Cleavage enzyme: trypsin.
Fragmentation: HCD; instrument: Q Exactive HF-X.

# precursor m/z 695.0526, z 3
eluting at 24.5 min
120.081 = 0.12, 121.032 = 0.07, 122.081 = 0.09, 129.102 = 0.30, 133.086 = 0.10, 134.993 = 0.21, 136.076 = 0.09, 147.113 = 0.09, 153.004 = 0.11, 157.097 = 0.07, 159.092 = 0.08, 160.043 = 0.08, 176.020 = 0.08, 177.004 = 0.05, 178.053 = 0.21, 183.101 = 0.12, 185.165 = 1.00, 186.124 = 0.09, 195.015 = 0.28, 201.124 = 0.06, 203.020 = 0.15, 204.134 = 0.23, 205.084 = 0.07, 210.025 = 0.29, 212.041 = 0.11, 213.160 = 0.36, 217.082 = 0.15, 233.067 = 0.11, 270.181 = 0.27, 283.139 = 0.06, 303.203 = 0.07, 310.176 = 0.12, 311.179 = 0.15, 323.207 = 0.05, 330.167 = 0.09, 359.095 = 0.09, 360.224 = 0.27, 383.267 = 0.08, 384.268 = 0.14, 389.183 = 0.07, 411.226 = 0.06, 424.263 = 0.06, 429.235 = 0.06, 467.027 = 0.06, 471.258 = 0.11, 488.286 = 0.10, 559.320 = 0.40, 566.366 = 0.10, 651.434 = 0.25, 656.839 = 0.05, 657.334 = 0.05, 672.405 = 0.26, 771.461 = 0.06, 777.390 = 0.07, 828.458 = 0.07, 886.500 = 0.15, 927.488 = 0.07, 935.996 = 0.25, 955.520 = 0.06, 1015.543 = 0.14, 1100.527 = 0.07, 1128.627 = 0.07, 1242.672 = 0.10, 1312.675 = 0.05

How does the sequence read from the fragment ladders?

At charge 3+, a precursor m/z of 695.0526 gives a neutral mass of 2082.136 Da.

Take water plus a proton (19.018) as the start and read the y series from the C-terminus:
y1 147.113: +128.095 = K
y2 204.134: +57.021 = G
y3 303.203: +99.069 = V
y4 360.224: +57.021 = G
y5 488.286: +128.062 = Q
y6 559.320: +71.034 = A
y7 672.405: +113.085 = L/I
y9 886.500: +214.095 = maybe D + V; order not shown
y10 1015.543: +129.043 = E
y11 1128.627: +113.084 = L/I
y12 1242.672: +114.045 = N
How far from the last y ion to MH+? 840.47 = residues left unassigned

b ions: N-terminus first, starting mass one proton (1.007):
b2 213.160: +212.153 = maybe L/I + V; order not shown
b4 429.235: +216.075 = maybe D + T, or E + S; order not shown
b? 955.520: +526.285 = residues left unassigned
b? 1312.675: +357.155 = residues left unassigned

The complement of y 1242.672 lies 412.24 from b 429.235: residues left unassigned
The complement of y 886.500 lies 115.02 from b 1312.675: D
The complement of y 672.405 lies 99.07 from b 1312.675: V

Partial sequence: [212.153][216.075][412.24]NLEDVLAQGVGK. L = Leu or Ile.

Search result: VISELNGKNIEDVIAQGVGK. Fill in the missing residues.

- VI: calculated 212.152, observed 212.153
- SE: calculated 216.075, observed 216.075
- LNGK: calculated 412.243, observed 412.24
Its calculated mass is 2082.132 Da, and the precursor gives 2082.136.

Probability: 99%
Matched peaks:
* 185.165 = a2
* 559.320 = y6
* 213.160 = b2
* 129.102 = y1-18
* 360.224 = y4
* 672.405 = y7
* 935.996 = y18^2
* 204.134 = y2
* 886.500 = y9
* 217.082 = SE internal
* 1015.543 = y10
* 471.258 = y5-17
* 488.286 = y5
* 1242.672 = y12
* 147.113 = y1
* 330.167 = ISE internal
* 186.124 = y2-18
* 157.097 = GV internal
* 303.203 = y3
* 927.488 = y18-17^2
* 1128.627 = y11
* 429.235 = b4
* 955.520 = b9
* 411.226 = b4-18
* 201.124 = IS internal
* 1312.675 = b12
* 656.839 = b12^2